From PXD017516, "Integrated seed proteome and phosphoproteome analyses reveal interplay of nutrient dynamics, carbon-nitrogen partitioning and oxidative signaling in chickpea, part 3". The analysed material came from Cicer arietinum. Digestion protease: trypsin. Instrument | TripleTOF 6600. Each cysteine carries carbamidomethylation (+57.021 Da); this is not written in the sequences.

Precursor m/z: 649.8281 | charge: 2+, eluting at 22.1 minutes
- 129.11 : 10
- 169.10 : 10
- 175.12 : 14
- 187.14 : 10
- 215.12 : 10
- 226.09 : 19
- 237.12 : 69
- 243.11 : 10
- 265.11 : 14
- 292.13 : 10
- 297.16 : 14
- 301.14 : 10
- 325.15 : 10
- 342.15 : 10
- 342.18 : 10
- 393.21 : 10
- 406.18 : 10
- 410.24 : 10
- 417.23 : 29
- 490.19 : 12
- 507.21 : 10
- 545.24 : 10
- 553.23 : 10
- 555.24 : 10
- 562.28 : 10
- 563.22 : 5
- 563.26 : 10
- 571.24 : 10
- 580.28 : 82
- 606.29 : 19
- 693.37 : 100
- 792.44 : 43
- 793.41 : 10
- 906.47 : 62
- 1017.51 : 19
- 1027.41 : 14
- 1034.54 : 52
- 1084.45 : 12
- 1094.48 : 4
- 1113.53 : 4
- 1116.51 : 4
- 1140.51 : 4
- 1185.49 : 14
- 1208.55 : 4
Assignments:
  175.12 y1 +R
  417.23 y3 +QN
  580.28 y4 +Y
  693.37 y5 +I
  792.44 y6 +V
  906.47 y7 +N
  1034.54 y8 +Q
  265.11 b2 +TY
  507.21 b4 +QN
  606.29 b5 +V
  562.28 y4-H2O
  563.26 y4-NH3
  1017.51 y8-NH3
  490.19 b4-NH3
  237.12 a2
  243.11 QN internal
Peptide matches:
  TYQNVIYQNR (prob. 99%)
Formula: C57H87N17O18
Theoretical neutral mass: 1297.6415 Da
Precursor error: +0.1 ppm
Explained intensity: 68%
Cleavages seen: 7 of 9
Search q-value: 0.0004
Source protein: Probable protein arginine N-methyltransferase 1.2 (LOC101503035, A0A1S2Z124)
Protein positions: 90-99
Protein's organism: Cicer arietinum